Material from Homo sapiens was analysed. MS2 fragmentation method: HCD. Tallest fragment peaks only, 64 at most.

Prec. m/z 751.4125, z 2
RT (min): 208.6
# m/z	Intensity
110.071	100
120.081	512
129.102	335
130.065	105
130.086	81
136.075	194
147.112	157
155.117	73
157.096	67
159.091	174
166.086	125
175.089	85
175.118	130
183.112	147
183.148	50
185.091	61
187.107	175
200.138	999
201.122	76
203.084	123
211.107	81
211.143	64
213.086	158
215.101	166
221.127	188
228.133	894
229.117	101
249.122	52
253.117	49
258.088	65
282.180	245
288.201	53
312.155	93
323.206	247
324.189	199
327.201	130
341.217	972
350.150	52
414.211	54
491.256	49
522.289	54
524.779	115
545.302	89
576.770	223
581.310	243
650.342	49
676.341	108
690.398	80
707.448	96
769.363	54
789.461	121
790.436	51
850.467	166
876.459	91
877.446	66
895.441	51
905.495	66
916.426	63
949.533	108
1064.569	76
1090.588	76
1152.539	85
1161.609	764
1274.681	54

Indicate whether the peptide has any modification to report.
No modification to report.

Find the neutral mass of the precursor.
The value is 1500.810 Da, the product of (m/z − 1.00728) and 2.

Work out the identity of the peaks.
147.112,y1
522.289,y4
650.342,y5
850.467,y7
949.533,y8
1064.569,y9
1161.609,y10
581.310,y10^2+
1274.681,y11
228.133,b2
341.217,b3
129.102,y1-H2O
130.086,y1-NH3
211.107,b2-NH3
323.206,b3-H2O
324.189,b3-NH3
200.138,a2
183.112,int SL-H2O
183.148,int LP-CO
185.091,int PD-CO
187.107,int VS
201.122,int SL
211.143,int LP
213.086,int PD
215.101,int DV
312.155,int PDV
120.081,imm(F)

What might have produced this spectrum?
NLLPDVSLQEFVK
Probability correct: 99%

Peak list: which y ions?
y1, y4, y5, y7, y8, y9, y10 and y11.